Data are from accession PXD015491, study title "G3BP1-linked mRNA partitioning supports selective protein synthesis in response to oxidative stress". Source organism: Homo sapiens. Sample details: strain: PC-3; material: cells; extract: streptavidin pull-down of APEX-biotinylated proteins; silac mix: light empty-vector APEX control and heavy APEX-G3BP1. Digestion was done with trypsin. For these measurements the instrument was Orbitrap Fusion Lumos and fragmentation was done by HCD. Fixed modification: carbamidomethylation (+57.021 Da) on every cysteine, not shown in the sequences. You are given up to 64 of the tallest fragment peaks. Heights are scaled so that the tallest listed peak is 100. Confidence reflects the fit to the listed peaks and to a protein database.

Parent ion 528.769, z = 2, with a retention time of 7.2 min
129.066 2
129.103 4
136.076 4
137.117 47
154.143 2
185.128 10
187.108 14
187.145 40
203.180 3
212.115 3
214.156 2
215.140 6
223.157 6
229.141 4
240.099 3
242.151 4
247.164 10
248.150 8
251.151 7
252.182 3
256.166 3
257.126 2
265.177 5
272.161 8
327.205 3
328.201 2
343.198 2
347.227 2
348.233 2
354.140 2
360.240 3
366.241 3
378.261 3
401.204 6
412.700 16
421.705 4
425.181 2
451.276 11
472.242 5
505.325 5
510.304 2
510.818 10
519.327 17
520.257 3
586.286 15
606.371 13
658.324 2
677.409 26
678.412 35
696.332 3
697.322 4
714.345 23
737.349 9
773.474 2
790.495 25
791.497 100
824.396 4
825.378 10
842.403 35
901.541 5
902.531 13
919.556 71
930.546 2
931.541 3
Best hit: TLQQNAESR[Label:13C(6)15N(4)] (confidence 99%)
Elemental formula: C35[13C]6H71N11[15N]4O17 | Monoisotopic mass: 1055.5235 Da | Cleavages seen: 7 of 8 | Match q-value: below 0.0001 | Protein match: BAG family molecular chaperone regulator 2 (BAG2, O95816) | Protein positions: 201-209 | Neutral mass: 1055.523 Da | Order not shown by the fragments: T1-L2
Peak labels: y1 at 185.128, y2 at 272.161, y3 at 401.204, y4 at 472.242, y5 at 586.286, y6 at 714.345, y7 at 842.403, y7^2 at 421.705, b2 at 215.140, b3 at 343.198, y6-H2O at 696.332, y6-NH3 at 697.322, y7-H2O at 824.396, y7-NH3 at 825.378, y7-H2O^2 at 412.700, a2 at 187.145, precursor-NH3^2 at 520.257